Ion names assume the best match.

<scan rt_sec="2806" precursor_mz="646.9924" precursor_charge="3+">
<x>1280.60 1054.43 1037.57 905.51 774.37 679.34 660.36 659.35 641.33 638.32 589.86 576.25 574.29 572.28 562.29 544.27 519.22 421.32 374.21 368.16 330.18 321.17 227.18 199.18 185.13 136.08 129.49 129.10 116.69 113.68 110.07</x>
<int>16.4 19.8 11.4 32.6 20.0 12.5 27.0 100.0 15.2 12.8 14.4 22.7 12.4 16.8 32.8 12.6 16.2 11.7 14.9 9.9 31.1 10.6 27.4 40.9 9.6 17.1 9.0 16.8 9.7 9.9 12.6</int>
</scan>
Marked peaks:
374.21  y4
562.29  y6 +ST
659.35  y7 +P
330.18  y7 2+
774.37  y8 +D
227.18  b2 +IL
905.51  b8
641.33  y7-H2O
321.17  y7-H2O 2+
574.29  b10-H2O 2+
199.18  a2
110.07  Imm-H
Best candidate: ILLEHVAEMEDPSTGAAR (very likely, 90%)
PTMs: none; Chemical formula: C82H135N23O29S; Monoisotopic mass: 1937.9517 Da; Error: +1.9 ppm; Intensity explained: 56%; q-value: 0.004; From protein: Hexokinase-3 (HK3, P52790); Location: 347-364; Termini: one end was not made by the enzyme

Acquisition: Organism of origin: Homo sapiens. Protease: trypsin. The spectra come from Orbitrap Exploris 480, and fragmentation was by HCD.